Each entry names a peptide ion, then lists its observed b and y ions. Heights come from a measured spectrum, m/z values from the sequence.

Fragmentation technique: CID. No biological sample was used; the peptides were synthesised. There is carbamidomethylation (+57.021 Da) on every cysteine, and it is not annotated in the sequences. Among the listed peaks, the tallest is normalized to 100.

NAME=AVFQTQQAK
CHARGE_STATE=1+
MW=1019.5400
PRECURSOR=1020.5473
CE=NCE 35
         m/z  intensidade   atribuição
     318.181            2           b3
     346.208            9           y3
     446.240            7           b4
     474.267           17           y4
     547.287           19           b5
     575.315           56           y5
     675.346           21           b6
     703.373           19           y6
     803.405           32           b7
     850.442          100           y7
     874.442           45           b8
     949.510            3           y8
//

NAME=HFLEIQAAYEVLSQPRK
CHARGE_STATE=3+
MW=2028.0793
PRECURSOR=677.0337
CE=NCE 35
         m/z  intensidade   atribuição
     264.134            1         b4++
     285.135           11           b2
     303.214            1           y2
     308.182            1         y5++
     320.676            1         b5++
     364.724            4         y6++
     384.706            4         b6++
     398.219            3           b3
     400.267           12           y3
     414.259            4         y7++
     420.224            9         b7++
     455.743            6         b8++
     527.261           10           b4
     528.325           12           y4
     537.274           10         b9++
     560.311            9         y9++
     595.830           10        y10++
     601.796           12        b10++
     615.357           30           y5
     631.349           13        y11++
     640.345           17           b5
     651.330           14        b11++
     695.378            8        y12++
     728.441           24           y6
     751.388            4        b13++
     751.920           16        y13++
     768.404           10           b6
     815.417            6        b14++
     816.441           22        y14++
     827.510           15           y7
     839.441           12           b7
     863.944            7        b15++
     872.983          100        y15++
     910.478           22           b8
     941.994            8        b16++
     946.517           29        y16++
     956.552           11           y8
    1073.542            5           b9
    1119.616            7           y9
    1190.653            3          y10
    1202.584            7          b10
    1261.690            3          y11
    1301.652            3          b11
    1389.749            1          y12
    1414.737            1          b12
    1502.833            1          y13
//

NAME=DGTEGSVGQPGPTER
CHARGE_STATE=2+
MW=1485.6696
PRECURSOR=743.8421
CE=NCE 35
         m/z  intensidade   atribuição
     274.103            1           b3
     304.162            1           y2
     403.146            1           b4
     405.209            1           y3
     421.212            1         y8++
     460.167            1           b5
     502.262            4           y4
     514.262            1        y10++
     542.773            1        y11++
     547.199            1           b6
     559.283            3           y5
     607.294            2        y12++
     646.268            5           b7
     656.336          100           y6
     686.329            2        y14++
     703.289            3           b8
     784.395            7           y7
     831.348           33           b9
     841.416           37           y8
     928.401            1          b10
     940.485            7           y9
     985.422            2          b11
    1027.517            3          y10
    1082.475            1          b12
    1084.538            7          y11
    1183.523            1          b13
    1213.581            1          y12
    1312.565            2          b14
    1371.650            1          y14
//

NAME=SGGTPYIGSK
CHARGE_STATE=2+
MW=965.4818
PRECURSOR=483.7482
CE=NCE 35
         m/z  intensidade   atribuição
     145.061            2           b2
     147.113            1           y1
     202.082            4           b3
     234.145            1           y2
     291.166            8           y3
     303.130           33           b4
     332.687            4         y6++
     383.211            2         y7++
     400.183            1           b5
     404.250            3           y4
     411.721            2         y8++
     440.232            1         y9++
     563.246            2           b6
     567.314            1           y5
     664.366          100           y6
     676.330            3           b7
     733.352            1           b8
     765.414            3           y7
     820.384            1           b9
     822.436            9           y8
     879.457            1           y9
//

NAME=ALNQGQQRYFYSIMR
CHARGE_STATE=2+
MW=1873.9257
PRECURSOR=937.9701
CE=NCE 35
         m/z  intensidade   atribuição
     299.171            4           b3
     306.159            8           y2
     419.243           23           y3
     427.230            2           b4
     448.738            8         b8++
     484.251           15           b5
     490.239           15         y7++
     506.276           26           y4
     530.270           20         b9++
     568.289            8         y8++
     612.310           16           b6
     632.319           17         y9++
     669.339           79           y5
     685.336           10        b11++
     696.348           15        y10++
     724.859           28        y11++
     740.369           24           b7
     785.394           10        b13++
     788.888           18        y12++
     816.407           89           y6
     845.910           45        y13++
     896.470           92           b8
     902.452           75        y14++
     979.471           82           y7
    1059.533           20           b9
    1135.572            8           y8
    1206.601           38          b10
    1263.630            3           y9
    1369.665           33          b11
    1448.710           12          y11
    1456.697           19          b12
    1569.781           30          b13
    1700.821          100          b14
//